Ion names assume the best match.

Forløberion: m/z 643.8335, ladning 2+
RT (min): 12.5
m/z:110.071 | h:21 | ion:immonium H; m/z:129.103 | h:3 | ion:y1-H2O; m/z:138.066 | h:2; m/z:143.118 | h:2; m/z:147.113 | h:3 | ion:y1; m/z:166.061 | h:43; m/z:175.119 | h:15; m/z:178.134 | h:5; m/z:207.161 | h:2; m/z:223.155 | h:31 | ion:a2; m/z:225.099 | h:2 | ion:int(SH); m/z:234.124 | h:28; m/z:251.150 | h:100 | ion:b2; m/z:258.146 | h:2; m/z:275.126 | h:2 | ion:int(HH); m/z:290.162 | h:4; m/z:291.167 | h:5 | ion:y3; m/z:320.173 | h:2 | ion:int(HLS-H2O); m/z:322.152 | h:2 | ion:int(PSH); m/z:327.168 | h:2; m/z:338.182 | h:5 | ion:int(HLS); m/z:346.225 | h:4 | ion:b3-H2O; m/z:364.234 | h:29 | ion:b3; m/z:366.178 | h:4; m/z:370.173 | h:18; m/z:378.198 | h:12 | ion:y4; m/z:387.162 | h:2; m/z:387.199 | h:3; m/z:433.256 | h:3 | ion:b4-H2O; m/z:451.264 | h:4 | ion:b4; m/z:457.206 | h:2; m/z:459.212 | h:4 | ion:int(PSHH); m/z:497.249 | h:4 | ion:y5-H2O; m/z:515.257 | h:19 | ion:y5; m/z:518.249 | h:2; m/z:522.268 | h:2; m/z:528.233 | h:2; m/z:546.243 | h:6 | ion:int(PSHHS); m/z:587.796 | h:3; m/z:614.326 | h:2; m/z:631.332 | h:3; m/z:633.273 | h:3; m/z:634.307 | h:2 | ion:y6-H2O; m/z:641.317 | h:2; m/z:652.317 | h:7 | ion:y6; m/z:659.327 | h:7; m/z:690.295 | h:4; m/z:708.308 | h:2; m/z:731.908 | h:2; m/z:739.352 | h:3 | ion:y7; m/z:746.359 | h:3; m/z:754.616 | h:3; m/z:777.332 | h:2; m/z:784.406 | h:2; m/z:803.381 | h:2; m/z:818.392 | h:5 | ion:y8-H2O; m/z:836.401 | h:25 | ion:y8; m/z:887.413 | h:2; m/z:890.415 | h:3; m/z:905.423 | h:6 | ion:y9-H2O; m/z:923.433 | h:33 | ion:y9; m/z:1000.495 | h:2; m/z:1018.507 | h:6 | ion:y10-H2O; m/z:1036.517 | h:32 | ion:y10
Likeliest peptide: IHLSPSHHSGSK (confident)
Mods: none; Formula: C55H87N19O17; Monoisotopic mass: 1285.6527 Da; Explained intensity: 67%; Cleavages seen: 9 of 11; Observed mass: 1285.652 Da

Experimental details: Source organism: Homo sapiens. Experimental condition: clinical group: histologically normal; time: adult; material: frontal cortex; extract: SDS-PAGE gel protein fractionation; method: gel fractionation, LTQ Orbitrap Elite; fraction: 24. Fragmentation used: HCD.